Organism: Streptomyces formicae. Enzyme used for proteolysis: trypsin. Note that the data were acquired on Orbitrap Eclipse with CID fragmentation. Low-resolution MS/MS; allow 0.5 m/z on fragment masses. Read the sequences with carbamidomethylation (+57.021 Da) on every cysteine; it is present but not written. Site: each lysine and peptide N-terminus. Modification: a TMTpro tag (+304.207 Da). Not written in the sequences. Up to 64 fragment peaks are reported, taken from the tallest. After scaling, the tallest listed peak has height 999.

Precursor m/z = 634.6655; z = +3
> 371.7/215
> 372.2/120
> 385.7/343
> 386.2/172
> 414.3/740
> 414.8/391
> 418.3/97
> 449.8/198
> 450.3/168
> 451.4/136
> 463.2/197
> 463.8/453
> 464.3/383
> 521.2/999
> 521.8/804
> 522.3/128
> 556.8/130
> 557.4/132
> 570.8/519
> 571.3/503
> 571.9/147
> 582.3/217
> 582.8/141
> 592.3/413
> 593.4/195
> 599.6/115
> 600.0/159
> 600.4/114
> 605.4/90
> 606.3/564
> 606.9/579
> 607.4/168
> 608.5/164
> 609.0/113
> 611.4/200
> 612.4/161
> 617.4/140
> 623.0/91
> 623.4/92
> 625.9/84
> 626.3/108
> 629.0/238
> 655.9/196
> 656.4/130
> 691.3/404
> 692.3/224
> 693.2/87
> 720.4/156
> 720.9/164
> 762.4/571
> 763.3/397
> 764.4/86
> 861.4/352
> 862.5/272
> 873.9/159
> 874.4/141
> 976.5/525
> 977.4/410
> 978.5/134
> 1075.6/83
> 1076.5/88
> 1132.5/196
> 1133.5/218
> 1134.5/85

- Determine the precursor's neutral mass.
  The neutral mass is 1900.975 Da, from (m/z − 1.00728) × 3.

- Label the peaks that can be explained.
  b5++	385.7
b6++	414.3
b1+	418.3
y4+	463.2
b7++	463.8
b8++	521.2
b9++	570.8
y5+	592.3
y5+ isotope	593.4
a4+	605.4
b10++	606.3
p-H2O+++	629.0
b11++	655.9
y6+	691.3
b12++	720.4
y7+	762.4
y8+	861.4
y9+	976.5
y9+ isotope	977.4
y10+	1075.6
y11+	1132.5

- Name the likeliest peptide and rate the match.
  {"LTGGHGVDVAVECAGR": "near certain"}

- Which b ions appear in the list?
  b1, b5, b6, b7, b8, b9, b10, b11 and b12.